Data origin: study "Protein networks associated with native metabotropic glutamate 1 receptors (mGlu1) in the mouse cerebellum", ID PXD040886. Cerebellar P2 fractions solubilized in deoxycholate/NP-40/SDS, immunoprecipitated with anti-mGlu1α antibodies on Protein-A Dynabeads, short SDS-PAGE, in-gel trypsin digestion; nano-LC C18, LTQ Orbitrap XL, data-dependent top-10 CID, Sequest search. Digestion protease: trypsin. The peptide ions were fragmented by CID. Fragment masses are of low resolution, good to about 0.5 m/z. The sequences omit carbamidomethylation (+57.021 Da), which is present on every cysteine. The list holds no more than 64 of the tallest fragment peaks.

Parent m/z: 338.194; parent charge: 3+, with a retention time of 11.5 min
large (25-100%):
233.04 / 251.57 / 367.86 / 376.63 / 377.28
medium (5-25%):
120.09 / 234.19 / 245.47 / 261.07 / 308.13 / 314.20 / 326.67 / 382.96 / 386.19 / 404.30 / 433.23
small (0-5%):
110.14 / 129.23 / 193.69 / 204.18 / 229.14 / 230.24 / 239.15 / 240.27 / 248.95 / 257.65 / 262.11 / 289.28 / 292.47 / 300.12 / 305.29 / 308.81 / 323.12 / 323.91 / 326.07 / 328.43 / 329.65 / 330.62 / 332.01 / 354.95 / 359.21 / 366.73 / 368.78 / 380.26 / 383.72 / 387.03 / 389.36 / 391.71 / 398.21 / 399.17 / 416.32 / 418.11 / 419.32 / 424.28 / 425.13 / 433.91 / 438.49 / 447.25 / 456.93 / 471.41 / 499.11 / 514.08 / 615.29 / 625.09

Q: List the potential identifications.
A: FIHTKPNR - confident

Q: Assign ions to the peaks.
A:
imm(F) 120.09
a2 233.04
y6^3 251.57
b2 261.07
y5^2 308.13
b5^2 314.20
y6-H2O^2 367.86
y6^2 376.63
b3-H2O 380.26
y3 386.19
y3 13C 387.03
b3 398.21
y7^2 433.23